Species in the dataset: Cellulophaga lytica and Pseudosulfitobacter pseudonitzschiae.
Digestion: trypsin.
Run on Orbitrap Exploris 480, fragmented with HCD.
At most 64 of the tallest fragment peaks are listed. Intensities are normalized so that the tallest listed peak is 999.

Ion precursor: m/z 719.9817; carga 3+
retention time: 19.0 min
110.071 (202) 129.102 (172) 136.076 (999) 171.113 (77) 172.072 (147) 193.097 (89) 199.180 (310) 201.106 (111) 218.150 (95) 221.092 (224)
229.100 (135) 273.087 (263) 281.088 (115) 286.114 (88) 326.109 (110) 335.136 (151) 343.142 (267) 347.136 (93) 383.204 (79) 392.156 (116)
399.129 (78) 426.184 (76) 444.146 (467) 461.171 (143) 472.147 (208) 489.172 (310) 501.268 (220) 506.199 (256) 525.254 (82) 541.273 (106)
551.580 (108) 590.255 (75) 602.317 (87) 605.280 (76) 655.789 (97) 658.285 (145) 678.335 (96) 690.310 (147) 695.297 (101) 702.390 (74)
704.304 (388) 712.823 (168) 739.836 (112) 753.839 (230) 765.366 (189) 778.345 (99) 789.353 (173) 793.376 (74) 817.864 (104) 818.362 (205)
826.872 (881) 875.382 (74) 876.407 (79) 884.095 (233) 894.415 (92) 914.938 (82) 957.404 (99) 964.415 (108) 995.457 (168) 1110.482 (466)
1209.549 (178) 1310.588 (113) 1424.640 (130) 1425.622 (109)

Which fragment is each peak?
383.204: y4; 541.273: y6; 678.335: y7; 765.366: y8; 894.415: y9; 995.457: y10; 1110.482: y11; 1209.549: y12; 605.280: y12++; 1310.588: y13; 1424.640: y14; 712.823: y14++; 778.345: y15++; 826.872: y16++; 221.092: b2; 335.136: b3; 392.156: b4; 506.199: b5; 704.304: y14-NH3++; 817.864: y16-H2O++; 818.362: y16-NH3++; 875.382: y17-NH3++; 489.172: b5-NH3; 193.097: a2; 171.113: int(VA); 172.072: int(GN); 201.106: int(PM-CO); 229.100: int(PM); 286.114: int(NGN); 343.142: int(NPM); 347.136: int(MNT); 658.285: int(PMNTVD); 110.071: imm. H; 136.076: imm. Y

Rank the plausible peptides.
YGNGNPMNTVDTESHGTHVAG
Reliability: very high, 99%
Other candidates: none